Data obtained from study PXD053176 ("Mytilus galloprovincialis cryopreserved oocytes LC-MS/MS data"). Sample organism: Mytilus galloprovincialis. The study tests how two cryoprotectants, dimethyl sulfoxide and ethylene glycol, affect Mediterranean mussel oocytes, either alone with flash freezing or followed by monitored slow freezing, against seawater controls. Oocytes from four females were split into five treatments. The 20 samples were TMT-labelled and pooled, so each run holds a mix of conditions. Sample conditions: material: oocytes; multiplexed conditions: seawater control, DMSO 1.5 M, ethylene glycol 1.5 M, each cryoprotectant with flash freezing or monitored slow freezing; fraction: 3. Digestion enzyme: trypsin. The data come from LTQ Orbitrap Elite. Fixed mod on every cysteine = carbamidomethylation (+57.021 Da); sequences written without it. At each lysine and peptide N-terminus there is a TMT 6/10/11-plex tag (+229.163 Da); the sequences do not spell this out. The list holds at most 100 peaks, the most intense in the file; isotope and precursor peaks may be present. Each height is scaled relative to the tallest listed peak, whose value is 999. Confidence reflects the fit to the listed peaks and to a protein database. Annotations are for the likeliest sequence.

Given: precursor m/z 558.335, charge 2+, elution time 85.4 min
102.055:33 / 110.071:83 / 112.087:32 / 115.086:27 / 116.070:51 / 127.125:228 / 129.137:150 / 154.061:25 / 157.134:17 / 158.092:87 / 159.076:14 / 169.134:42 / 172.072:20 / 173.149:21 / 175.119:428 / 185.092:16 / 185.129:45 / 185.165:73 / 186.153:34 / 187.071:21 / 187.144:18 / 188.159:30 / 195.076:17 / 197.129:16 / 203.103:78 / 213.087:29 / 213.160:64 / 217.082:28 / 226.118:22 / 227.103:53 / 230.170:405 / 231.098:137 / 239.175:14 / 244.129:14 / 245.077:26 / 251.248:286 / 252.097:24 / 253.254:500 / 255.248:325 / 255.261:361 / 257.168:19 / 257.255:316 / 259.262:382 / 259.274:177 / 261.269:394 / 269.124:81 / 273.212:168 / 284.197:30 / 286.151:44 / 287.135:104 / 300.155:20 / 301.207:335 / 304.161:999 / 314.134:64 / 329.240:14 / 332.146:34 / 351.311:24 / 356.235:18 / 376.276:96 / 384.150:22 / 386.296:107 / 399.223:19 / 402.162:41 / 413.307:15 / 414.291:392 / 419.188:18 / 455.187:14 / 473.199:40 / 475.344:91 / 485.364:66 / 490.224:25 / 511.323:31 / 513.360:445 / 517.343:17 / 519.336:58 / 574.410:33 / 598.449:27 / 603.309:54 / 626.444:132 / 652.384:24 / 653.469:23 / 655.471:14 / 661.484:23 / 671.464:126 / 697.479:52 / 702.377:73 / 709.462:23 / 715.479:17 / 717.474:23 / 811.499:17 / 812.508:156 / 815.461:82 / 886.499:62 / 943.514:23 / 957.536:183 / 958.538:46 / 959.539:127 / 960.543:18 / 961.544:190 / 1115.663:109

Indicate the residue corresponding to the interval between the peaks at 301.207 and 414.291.
Difference 113.084, in line with leucine or isoleucine (L/I) (residue mass 113.084).

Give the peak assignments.
102.055 [E immonium], 112.087 [R-NH3 immonium], 127.125 [reporter], 129.137 [reporter], 158.092 [y1-NH3], 175.119 [y1], 230.170 [whole tag], 273.212 [a1], 284.197 [internal VIA], 286.151 [y2-H2O], 287.135 [y2-NH3], 300.155 [internal IAD], 301.207 [b1], 304.161 [y2], 386.296 [a2], 399.223 [internal VIAD], 402.162 [y3-NH3], 414.291 [b2], 419.188 [y3], 473.199 [y4-NH3], 485.364 [a3], 490.224 [y4], 513.360 [b3], 598.449 [a4], 603.309 [y5], 626.444 [b4], 697.479 [b5], 702.377 [y6], 812.508 [b6], 815.461 [y7], 1115.663 [p]

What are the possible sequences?
AIVIADER
Confidence: confident, 99%

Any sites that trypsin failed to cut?
No site was missed.

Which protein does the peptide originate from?
Splicing factor, proline- and glutamine-rich (MGAL_10B093700, A0A8B6G424), residues 229 to 236.

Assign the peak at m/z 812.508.
m/z 812.508 represents b6, namely the first 6 residues (AIVIAD), charge 1+.

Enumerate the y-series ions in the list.
y1, y2, y3, y4, y5, y6 and y7.